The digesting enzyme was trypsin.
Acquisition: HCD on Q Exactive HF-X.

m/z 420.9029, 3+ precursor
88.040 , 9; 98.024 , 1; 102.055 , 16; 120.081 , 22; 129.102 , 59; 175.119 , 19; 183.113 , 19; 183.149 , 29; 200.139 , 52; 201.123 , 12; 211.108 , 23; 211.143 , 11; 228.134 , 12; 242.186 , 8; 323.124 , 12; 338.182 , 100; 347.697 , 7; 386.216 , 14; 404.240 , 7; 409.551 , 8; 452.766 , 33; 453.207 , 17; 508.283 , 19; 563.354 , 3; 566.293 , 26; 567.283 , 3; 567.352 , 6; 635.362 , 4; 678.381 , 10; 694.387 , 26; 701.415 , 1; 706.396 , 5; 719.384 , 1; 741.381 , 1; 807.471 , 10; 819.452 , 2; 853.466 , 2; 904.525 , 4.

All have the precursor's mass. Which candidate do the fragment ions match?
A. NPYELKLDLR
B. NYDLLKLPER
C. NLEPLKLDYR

It's C: NLEPLKLDYR. The matched b and y ions number 1 for A, 1 for B and 11 for C.

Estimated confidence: 99%
Annotated peaks: 175.119: y1 | 338.182: y2 | 453.207: y3 | 566.293: y4 | 694.387: y5 | 347.697: y5++ | 807.471: y6 | 404.240: y6++ | 904.525: y7 | 452.766: y7++ | 228.134: b2 | 508.283: y8-H2O++ | 211.108: b2-NH3 | 678.381: b6-NH3 | 200.139: a2 | 183.149: internal-PL-CO | 211.143: internal-PL | 242.186: internal-LK | 567.352: internal-PLKLD | 88.040: D immonium | 102.055: E immonium